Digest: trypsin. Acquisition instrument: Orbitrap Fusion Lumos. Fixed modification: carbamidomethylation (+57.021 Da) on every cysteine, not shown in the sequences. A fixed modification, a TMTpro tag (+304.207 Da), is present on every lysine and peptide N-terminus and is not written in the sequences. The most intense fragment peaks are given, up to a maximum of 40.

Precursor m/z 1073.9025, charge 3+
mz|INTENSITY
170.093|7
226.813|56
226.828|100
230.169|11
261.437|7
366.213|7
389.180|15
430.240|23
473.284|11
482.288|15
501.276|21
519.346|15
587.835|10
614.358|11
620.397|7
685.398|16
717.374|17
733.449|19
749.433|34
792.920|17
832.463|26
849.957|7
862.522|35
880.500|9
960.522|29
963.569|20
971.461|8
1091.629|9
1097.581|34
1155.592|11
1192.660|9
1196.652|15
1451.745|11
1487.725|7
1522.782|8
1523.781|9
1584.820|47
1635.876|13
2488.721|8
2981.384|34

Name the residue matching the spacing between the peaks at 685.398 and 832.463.
The match is phenylalanine (F): gap 147.065, residue mass 147.068.

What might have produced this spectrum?
TLTELTQTSGDALPYQVHQFAIAPASR, high, 99%

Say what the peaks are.
  430.240 y4
  501.276 y5
  614.358 y6
  685.398 y7
  832.463 y8
  960.522 y9
  1097.581 y10
  1196.652 y11
  1584.820 y14
  792.920 y14++
  519.346 b2
  620.397 b3
  749.433 b4
  862.522 b5
  963.569 b6
  1091.629 b7
  1192.660 b8
  1451.745 b11
  1522.782 b12
  1635.876 b13
  389.180 int(PYQ)
  1523.781 b12 isotope

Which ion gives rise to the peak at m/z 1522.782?
At m/z 1522.782 the ion is b12, which denotes the first 12 residues (TLTELTQTSGDA), charge 1+.

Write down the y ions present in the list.
y4, y5, y6, y7, y8, y9, y10, y11 and y14.